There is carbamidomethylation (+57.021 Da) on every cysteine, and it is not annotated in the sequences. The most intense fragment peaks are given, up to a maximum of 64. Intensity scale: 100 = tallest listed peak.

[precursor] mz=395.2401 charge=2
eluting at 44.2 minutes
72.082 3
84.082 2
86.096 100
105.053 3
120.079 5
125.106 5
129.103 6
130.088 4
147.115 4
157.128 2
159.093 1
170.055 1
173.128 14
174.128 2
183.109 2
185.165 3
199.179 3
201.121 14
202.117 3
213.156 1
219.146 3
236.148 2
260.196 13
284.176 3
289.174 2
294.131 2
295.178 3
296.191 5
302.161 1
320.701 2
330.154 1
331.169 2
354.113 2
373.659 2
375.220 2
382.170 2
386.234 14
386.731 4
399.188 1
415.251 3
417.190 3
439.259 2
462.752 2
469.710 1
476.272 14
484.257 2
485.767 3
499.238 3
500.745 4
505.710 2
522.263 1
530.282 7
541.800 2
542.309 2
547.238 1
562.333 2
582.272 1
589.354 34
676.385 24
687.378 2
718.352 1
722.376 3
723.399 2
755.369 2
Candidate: LSLTDIK - 98%
Chemical formula: C35H64N8O12
Calculated monoisotopic mass: 788.4644 Da
Mass error: +1.6 ppm
Share of listed intensity explained: 73%
Stretches of unproven order: none
Explained peaks: 86.10 (immonium L/I), 129.10 (y1-H2O), 130.09 (y1-NH3), 147.12 (y1), 173.13 (a2), 183.11 (b2-H2O), 201.12 (b2), 260.20 (y2), 295.18 (y5^2+), 296.19 (b3-H2O), 375.22 (y3), 386.23 (p-H2O^2+), 386.73 (p-NH3^2+), 415.25 (b4), 476.27 (y4), 530.28 (b5), 589.35 (y5), 676.39 (y6)

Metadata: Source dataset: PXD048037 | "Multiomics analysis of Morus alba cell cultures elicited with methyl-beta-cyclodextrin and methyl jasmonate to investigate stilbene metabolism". Derived from Morus alba. Recorded for this sample: material: suspension culture cells; extract: total protein, phenol extraction, tryptic digest; time: 24 h. Cleavage enzyme: trypsin. Data were collected with CID fragmentation on 6550 iFunnel Q-TOF LC/MS.